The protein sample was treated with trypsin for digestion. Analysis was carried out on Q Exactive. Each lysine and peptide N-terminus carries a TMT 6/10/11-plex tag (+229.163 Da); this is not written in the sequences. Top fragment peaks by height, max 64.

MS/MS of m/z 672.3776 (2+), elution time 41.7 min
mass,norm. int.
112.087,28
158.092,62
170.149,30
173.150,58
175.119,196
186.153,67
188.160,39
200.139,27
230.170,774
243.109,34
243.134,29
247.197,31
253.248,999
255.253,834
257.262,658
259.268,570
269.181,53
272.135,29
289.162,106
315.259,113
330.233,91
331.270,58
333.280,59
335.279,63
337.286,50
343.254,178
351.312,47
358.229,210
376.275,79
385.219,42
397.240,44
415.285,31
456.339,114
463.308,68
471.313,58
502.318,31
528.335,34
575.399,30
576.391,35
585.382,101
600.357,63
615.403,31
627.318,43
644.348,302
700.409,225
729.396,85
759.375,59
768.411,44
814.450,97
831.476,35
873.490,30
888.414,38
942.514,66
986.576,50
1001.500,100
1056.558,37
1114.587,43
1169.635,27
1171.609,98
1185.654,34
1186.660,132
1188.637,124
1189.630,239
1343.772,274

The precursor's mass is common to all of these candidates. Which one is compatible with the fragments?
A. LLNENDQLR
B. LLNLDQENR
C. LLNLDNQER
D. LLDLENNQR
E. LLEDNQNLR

Option E.

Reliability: firm, 99%
Ions assigned:
| m/z | ion |
|---|---|
| 112.087 | immonium R-NH3 |
| 158.092 | y1-NH3 |
| 175.119 | y1 |
| 230.170 | tag ion |
| 315.259 | a1 |
| 343.254 | b1 |
| 385.219 | y3-NH3 |
| 456.339 | b2 |
| 585.382 | b3 |
| 627.318 | y5-NH3 |
| 644.348 | y5 |
| 700.409 | b4 |
| 759.375 | y6 |
| 814.450 | b5 |
| 888.414 | y7 |
| 942.514 | b6 |
| 1001.500 | y8 |
| 1056.558 | b7 |
| 1169.635 | b8 |